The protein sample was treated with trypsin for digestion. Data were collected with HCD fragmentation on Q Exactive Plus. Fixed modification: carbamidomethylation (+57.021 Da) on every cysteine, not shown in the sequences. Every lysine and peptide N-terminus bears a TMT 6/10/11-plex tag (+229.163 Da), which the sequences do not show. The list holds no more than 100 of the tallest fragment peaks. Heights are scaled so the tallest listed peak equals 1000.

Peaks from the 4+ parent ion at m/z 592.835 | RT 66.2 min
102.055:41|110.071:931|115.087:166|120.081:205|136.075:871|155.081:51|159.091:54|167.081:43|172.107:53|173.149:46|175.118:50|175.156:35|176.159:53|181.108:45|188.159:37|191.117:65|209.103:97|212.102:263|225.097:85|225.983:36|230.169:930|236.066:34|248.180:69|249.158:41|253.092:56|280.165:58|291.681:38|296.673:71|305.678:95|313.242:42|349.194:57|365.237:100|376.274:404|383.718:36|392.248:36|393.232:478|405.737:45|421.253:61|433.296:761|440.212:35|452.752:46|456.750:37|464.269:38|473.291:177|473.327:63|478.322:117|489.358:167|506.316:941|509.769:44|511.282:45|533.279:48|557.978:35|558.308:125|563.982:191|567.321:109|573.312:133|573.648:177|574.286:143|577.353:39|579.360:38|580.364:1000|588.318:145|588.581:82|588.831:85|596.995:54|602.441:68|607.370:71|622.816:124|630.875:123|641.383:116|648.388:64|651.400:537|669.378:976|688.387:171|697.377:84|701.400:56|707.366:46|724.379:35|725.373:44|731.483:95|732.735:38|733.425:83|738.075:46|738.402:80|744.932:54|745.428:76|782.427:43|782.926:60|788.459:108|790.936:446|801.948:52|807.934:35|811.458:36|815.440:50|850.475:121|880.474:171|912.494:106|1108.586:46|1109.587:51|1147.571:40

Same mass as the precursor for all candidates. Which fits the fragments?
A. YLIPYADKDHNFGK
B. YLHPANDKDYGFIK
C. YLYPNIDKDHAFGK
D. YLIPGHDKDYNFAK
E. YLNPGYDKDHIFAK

Choose C, YLYPNIDKDHAFGK.

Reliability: almost certain
Fragment ions:
110.071,imm H
120.081,imm F
136.075,imm Y
181.108,int HA-CO
209.103,int HA
212.102,int PN
225.097,int DH-CO
230.169,tag ion
253.092,int DH
365.237,a1
376.274,y1
393.232,b1
433.296,y2
440.212,int PNID
473.291,int DK
478.322,a2
506.316,b2
567.321,y11+++
573.312,b10+++
573.648,b10+++ iso1
580.364,y3
588.318,int DKD
588.581,parent-NH3++++
588.831,parent-NH3++++ iso1
596.995,b11+++
630.875,y7++
641.383,a3
651.400,y4
669.378,b3
688.387,y8++
701.400,int IDKD
725.373,int DKDH
733.425,b8++
744.932,y9++
745.428,y9++ iso1
782.427,b9-NH3++
782.926,b9-NH3++ iso1
788.459,y5
790.936,b9++
801.948,y10++
850.475,y11++
880.474,b5
912.494,int PNIDKD
1108.586,b7
1109.587,b7 iso1